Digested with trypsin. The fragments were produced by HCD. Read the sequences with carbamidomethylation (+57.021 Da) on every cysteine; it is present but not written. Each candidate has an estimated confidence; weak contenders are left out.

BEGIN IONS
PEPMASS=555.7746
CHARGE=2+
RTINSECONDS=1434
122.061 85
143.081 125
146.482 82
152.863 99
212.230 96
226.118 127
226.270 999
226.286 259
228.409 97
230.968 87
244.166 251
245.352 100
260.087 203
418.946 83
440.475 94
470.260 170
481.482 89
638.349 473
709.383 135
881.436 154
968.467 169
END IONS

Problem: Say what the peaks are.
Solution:
* 143.081 = b2
* 244.166 = y2
* 260.087 = internal SGD
* 470.260 = y4
* 638.349 = y6
* 709.383 = y7
* 881.436 = y9
* 968.467 = y10

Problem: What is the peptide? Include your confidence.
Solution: AASGDAPAPEPK
Reliability: 0.99
Could also be: none

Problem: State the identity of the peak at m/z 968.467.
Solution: That's y10 at m/z 968.467, in other words the last 10 residues (SGDAPAPEPK), charge 1+.